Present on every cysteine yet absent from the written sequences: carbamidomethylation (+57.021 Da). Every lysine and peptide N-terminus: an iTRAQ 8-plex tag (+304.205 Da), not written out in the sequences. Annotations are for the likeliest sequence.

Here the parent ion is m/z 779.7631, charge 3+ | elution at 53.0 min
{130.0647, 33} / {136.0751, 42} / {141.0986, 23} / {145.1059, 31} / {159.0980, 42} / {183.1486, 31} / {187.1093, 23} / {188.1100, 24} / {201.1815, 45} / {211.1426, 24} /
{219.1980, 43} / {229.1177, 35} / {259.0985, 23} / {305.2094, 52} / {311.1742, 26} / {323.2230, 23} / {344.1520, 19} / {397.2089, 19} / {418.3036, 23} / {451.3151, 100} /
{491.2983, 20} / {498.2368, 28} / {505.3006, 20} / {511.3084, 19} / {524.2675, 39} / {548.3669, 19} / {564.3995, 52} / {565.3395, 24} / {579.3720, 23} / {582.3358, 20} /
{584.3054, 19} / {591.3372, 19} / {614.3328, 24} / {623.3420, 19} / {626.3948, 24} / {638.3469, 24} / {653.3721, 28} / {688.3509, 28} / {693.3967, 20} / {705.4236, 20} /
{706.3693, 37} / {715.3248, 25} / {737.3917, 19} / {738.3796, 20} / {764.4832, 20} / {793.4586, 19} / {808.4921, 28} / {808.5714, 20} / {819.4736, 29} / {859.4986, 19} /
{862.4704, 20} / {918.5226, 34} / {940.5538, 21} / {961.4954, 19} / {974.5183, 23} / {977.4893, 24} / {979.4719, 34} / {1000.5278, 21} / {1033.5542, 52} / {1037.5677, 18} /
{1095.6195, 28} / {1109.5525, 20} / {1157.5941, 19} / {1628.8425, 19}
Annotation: 451.3151 -> y(1) +K | 564.3995 -> y(2) +I | 491.2983 -> b(1) +W | 706.3693 -> b(3) +NT | 819.4736 -> b(4) +I | 918.5226 -> b(5) +V | 1033.5542 -> b(6) +D | 305.2094 -> cleaved tag
Ranking: {"WNTIVDPLNGDPFIK": "firm, 99%"}
Modifications: only the fixed ones
Monoisotopic mass: 2336.2990 Da
Explained intensity: 21%
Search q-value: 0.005
Neutral mass: 2336.267 Da
Residues the ladder does not order: N2-T3, P7-F13

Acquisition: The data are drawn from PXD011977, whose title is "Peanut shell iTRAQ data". Sample organism: Arachis hypogaea. Sample conditions: run type: fraction series; material: shell; extract: high-pH reversed-phase peptide fraction; itraq channels: mixed treatment conditions. The digesting enzyme was trypsin. The instrument used was TripleTOF 5600.